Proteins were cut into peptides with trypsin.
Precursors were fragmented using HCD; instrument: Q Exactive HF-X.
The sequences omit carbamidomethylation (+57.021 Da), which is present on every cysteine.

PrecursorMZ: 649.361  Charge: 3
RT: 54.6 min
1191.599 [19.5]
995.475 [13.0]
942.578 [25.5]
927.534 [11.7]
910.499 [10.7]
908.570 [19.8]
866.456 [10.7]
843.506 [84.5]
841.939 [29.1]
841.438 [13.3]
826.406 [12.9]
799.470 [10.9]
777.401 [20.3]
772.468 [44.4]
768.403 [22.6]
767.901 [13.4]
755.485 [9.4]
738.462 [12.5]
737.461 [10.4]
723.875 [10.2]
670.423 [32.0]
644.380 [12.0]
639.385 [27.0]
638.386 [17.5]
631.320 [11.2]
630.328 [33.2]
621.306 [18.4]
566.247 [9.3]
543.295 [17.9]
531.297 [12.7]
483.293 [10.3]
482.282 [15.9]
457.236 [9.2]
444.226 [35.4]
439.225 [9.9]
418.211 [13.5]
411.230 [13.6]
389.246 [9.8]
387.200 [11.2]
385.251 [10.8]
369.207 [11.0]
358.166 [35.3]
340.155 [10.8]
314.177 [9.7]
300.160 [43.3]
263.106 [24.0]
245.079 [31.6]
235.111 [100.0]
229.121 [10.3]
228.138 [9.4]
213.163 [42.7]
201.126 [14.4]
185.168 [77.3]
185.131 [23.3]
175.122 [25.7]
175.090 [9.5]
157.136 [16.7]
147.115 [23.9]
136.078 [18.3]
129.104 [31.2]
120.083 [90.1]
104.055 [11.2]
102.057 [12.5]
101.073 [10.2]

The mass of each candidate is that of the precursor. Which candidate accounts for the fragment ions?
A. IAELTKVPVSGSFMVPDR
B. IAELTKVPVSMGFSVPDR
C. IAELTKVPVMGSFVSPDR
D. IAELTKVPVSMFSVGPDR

Choice D, IAELTKVPVSMFSVGPDR. Series b and y, matched ions: 6 for A, 7 for B, 6 for C and 10 for D.

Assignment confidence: 0.99
Peaks accounted for:
y1 175.122
y3 387.200
y4 444.226
y5 543.295
y6 630.328
y7 777.401
y9 995.475
y11 1191.599
b2 185.131
b3 314.177
b6-NH3 639.385
b7-H2O 737.461
a2 157.136
E immonium 102.057
M immonium 104.055
F immonium 120.083